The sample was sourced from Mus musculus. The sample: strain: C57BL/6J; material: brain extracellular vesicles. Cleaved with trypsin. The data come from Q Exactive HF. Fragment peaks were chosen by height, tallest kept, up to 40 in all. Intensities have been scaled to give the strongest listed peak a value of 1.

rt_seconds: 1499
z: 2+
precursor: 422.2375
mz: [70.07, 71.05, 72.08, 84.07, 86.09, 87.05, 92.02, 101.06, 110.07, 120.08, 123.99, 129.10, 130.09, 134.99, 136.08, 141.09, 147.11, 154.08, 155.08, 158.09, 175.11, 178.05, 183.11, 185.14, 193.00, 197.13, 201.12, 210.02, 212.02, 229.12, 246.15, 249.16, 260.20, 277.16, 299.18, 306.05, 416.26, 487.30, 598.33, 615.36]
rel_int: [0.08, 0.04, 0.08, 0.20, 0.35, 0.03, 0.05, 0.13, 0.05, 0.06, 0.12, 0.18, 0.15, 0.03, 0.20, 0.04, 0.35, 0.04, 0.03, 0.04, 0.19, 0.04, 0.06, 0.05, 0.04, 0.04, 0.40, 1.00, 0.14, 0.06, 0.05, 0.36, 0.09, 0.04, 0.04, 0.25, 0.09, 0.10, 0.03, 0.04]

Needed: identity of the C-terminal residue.
That is arginine (R).

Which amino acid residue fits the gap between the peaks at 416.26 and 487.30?
With a residue mass of 71.04, alanine (A) matches the gap of 71.04.

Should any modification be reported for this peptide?
No modifications to list.

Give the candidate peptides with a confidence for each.
DLQAGLAR
Match probability: 0.99

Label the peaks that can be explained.
  246.15 y(2)
  416.26 y(4)
  487.30 y(5)
  615.36 y(6)
  229.12 b(2)
  598.33 b(6)
  158.09 y(1)-NH3
  201.12 a(2)
  86.09 imm(L/I)

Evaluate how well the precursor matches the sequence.
With a calculated m/z of 422.2378, the error comes to -0.7 ppm.

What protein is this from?
Neurochondrin (Ncdn, Q9Z0E0), residues 260 to 267.

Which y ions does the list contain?
y2, y4, y5 and y6.